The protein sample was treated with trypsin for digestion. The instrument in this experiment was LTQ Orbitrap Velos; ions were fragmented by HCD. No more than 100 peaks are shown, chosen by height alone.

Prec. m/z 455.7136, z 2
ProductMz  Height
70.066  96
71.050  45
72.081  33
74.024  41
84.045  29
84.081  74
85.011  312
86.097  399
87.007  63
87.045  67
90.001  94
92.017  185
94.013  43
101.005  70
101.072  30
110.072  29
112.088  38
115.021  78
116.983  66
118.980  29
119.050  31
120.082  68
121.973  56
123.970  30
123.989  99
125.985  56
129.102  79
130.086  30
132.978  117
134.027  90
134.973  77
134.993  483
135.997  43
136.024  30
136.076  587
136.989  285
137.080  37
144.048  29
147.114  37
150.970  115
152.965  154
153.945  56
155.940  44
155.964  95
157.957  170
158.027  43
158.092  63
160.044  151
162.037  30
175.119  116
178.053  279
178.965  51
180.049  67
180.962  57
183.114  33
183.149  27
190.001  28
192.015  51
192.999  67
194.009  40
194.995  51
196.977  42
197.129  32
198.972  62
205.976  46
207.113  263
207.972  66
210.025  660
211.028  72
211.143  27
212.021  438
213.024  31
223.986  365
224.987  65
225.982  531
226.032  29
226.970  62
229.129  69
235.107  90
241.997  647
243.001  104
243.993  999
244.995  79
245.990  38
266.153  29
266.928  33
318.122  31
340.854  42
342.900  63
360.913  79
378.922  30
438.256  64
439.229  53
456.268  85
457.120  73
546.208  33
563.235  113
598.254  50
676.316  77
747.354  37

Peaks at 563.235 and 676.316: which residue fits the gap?
The step is 113.081; leucine or isoleucine (L/I) has residue mass 113.084 and matches it.

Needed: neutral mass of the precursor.
Neutral mass: 909.413 Da; formula: (m/z − 1.00728) × 2.

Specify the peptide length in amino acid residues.
A total of 7 residues.

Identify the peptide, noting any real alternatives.
YAINNC[Carbamidomethyl]R - 0.98

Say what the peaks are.
175.12 -> y1 | 563.24 -> y4 | 676.32 -> y5 | 747.35 -> y6 | 235.11 -> b2 | 158.09 -> y1-NH3 | 318.12 -> y2-NH3 | 546.21 -> y4-NH3 | 207.11 -> a2 | 86.10 -> immonium L/I | 112.09 -> immonium R-NH3 | 136.08 -> immonium Y | 137.08 -> immonium Y isotope

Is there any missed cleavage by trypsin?
Zero.

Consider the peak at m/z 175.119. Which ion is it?
The ion observed at m/z 175.119 is y1. It represents the last residue (R), charge 1+.